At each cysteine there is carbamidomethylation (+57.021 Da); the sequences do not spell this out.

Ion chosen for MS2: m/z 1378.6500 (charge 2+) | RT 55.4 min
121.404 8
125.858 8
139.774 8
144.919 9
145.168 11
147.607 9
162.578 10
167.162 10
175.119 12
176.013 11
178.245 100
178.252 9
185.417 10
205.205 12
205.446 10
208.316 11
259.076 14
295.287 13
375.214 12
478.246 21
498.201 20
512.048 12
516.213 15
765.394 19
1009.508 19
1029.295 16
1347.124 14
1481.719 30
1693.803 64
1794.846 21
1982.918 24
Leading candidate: QM(ox)LSGIQGMTPDVQNMMLSSIATMR
Match confidence: toss-up
Other possibilities: QM(ox)LSGIQGMTPDVQNMMLSSLATMR, toss-up
The sequence fits with Ile and with Leu.
Measured neutral mass: 2755.285 Da
Assignments for the leading candidate: 175.119 y1; 259.076 b2-NH3; 478.246 y4; 516.213 b5-NH3; 765.394 y7; 1009.508 y9; 1481.719 y13; 1693.803 y15; 1794.846 y16; 1982.918 y18

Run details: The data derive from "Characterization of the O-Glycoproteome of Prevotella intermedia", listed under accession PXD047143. Species: Prevotella intermedia ATCC 25611 = DSM 20706. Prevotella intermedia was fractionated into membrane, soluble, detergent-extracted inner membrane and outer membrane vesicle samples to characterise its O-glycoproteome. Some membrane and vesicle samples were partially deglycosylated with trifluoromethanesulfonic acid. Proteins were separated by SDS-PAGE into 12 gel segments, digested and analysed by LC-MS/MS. Recorded for this sample: strain: ATCC 25611. Protease for the digest: trypsin. Analysis was carried out on Orbitrap Fusion Lumos.